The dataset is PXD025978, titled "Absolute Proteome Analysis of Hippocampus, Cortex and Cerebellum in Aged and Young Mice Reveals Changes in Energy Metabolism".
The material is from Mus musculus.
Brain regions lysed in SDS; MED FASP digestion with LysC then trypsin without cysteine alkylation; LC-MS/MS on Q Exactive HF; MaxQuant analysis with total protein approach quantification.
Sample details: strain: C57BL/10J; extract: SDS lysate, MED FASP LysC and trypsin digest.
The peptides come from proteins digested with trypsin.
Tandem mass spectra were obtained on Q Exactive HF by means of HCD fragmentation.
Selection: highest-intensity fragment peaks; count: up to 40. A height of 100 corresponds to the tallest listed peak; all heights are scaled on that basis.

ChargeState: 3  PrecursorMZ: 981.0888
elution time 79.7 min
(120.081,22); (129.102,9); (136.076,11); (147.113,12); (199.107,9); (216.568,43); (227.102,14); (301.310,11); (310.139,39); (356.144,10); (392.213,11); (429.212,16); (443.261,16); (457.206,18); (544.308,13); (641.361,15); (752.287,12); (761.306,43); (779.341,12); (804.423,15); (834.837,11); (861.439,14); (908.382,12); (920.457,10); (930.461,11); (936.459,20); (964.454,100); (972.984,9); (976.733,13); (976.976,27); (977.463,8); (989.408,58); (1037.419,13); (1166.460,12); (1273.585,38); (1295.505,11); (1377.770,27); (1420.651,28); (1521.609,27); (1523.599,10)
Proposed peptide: REIELYGCPPDFPEEEEEEEESSAK
Match probability: 99%
Competing matches: -
Modified residues: none; Molecular formula: C125H185N29O51S; Matched intensity: 72%; Backbone bonds with an ion: 13 of 24; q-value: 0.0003; Organism: Mus musculus; Precursor neutral mass: 2940.245 Da; Order taken from the database: R1-L5, P9-D11, P13-E14, S22-A24
What each peak is:
(120.081,22) (F immonium); (129.102,9) (y(1)-H2O); (136.076,11) (Y immonium); (147.113,12) (y(1)); (199.107,9) (int. PE-CO); (216.568,43) (?); (227.102,14) (int. PE); (301.310,11) (?); (310.139,39) (int. PPD); (356.144,10) (int. PEE); (392.213,11) (y(4)); (429.212,16) (?); (443.261,16) (?); (457.206,18) (int. PPDF); (544.308,13) (?); (641.361,15) (b(5)); (752.287,12) (?); (761.306,43) (y(13) 2+); (779.341,12) (y(7)); (804.423,15) (b(6)); (834.837,11) (y(14) 2+); (861.439,14) (b(7)); (908.382,12) (y(8)); (920.457,10) (?); (930.461,11) (?); (936.459,20) (a(8)); (964.454,100) (b(8)); (972.984,9) (?); (976.733,13) (?); (976.976,27) (?); (977.463,8) (?); (989.408,58) (y(17) 2+); (1037.419,13) (y(9)); (1166.460,12) (y(10)); (1273.585,38) (b(11)); (1295.505,11) (y(11)); (1377.770,27) (?); (1420.651,28) (b(12)); (1521.609,27) (y(13)); (1523.599,10) (?)